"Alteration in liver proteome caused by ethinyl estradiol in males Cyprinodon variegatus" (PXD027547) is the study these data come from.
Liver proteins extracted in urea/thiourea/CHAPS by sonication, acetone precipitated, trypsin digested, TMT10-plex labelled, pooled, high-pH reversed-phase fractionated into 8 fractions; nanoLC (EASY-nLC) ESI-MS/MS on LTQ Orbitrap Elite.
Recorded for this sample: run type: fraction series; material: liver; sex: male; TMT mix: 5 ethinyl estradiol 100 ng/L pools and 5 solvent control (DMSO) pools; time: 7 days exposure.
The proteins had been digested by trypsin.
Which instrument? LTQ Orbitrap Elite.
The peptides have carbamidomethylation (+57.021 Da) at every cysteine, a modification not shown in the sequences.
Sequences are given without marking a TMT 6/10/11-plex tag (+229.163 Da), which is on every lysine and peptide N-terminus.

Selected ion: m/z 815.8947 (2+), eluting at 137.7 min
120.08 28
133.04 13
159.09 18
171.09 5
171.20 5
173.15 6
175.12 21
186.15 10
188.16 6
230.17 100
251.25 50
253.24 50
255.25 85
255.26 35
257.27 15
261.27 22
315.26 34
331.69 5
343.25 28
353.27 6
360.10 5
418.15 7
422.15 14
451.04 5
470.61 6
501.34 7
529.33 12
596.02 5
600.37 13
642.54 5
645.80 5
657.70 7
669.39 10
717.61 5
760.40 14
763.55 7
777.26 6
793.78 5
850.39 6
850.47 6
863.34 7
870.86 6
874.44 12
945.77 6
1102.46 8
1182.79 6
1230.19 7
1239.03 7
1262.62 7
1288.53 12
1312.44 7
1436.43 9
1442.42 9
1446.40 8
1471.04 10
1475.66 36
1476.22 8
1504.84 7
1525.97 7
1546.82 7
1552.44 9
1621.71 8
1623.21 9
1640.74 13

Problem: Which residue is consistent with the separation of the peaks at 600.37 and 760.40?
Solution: The distance between the peaks is 160.03, which fits the residue mass of cysteine (C) with carbamidomethylation, 160.03.

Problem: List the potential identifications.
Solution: IWACNFCFQR - 99%

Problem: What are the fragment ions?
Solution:
- F immonium, 120.08
- C(cam) immonium, 133.04
- W immonium, 159.09
- y1, 175.12
- tag ion, 230.17
- a1, 315.26
- b1, 343.25
- int WAC, 418.15
- int CNF, 422.15
- a2, 501.34
- b2, 529.33
- b3, 600.37
- b4, 760.40
- b5, 874.44
- y8, 1102.46
- y9, 1288.53